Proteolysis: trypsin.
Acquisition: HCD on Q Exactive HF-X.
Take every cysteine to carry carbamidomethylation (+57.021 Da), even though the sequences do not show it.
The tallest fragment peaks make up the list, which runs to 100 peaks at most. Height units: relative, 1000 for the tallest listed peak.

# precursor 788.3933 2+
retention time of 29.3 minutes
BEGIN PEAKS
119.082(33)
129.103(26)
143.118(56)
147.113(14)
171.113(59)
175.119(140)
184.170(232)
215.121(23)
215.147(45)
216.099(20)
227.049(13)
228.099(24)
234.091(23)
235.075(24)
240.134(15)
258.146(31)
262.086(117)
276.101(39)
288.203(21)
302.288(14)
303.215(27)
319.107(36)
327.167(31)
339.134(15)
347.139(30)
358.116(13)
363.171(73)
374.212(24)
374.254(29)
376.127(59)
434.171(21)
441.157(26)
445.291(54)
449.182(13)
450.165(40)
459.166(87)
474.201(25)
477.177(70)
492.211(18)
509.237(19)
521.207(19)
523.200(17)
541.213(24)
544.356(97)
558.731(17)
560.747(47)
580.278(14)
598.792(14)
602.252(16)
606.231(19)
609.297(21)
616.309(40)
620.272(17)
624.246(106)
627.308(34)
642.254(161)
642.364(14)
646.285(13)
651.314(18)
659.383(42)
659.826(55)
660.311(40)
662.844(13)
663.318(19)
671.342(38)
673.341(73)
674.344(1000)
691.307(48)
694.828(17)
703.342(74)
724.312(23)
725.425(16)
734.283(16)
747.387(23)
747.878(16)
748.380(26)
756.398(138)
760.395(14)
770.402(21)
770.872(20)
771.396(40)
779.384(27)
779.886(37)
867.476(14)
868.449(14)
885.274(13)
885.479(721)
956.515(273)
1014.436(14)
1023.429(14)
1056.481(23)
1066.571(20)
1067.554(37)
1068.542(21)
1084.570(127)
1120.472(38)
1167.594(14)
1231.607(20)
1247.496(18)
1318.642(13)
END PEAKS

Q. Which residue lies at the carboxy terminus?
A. The residue is arginine (R).

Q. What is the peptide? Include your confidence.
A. GLSSM(+15.99)QAPEDVAAKR
Probability: 99%

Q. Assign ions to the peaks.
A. 175.12 = y1, 303.22 = y2, 374.25 = y3, 445.29 = y4, 544.36 = y5, 659.38 = y6, 885.48 = y8, 956.52 = y9, 1084.57 = y10, 1231.61 = y11, 616.31 = y11 2+, 1318.64 = y12, 659.83 = y12 2+, 703.34 = y13 2+, 171.11 = b2, 258.15 = b3, 492.21 = b5, 620.27 = b6, 691.31 = b7, 642.36 = y6-NH3, 771.40 = y7-NH3, 867.48 = y8-H2O, 868.45 = y8-NH3, 1066.57 = y10-H2O, 1067.55 = y10-NH3, 651.31 = y12-NH3 2+, 671.34 = y13-CH4SO 2+, 694.83 = y13-NH3 2+, 240.13 = b3-H2O, 327.17 = b4-H2O, 474.20 = b5-H2O, 627.31 = b7-CH4SO, 143.12 = a2, 663.32 = a7, 756.40 = p-CH4SO 2+, 779.38 = p-H2O 2+, 779.89 = p-NH3 2+, 235.08 = internal-SM(+15.99), 276.10 = internal-M(+15.99)Q, 347.14 = internal-M(+15.99)QA, 434.17 = internal-SM(+15.99)QA, 450.17 = internal-SSM(+15.99)Q

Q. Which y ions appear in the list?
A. y1, y2, y3, y4, y5, y6, y8, y9, y10, y11, y12 and y13.

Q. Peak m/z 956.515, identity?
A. The ion y9 accounts for m/z 956.515: the last 9 residues (APEDVAAKR), charge 1+.

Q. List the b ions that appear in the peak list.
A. b2, b3, b5, b6 and b7.

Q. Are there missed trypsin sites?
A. The enzyme failed to cut after K14, giving a count of 1.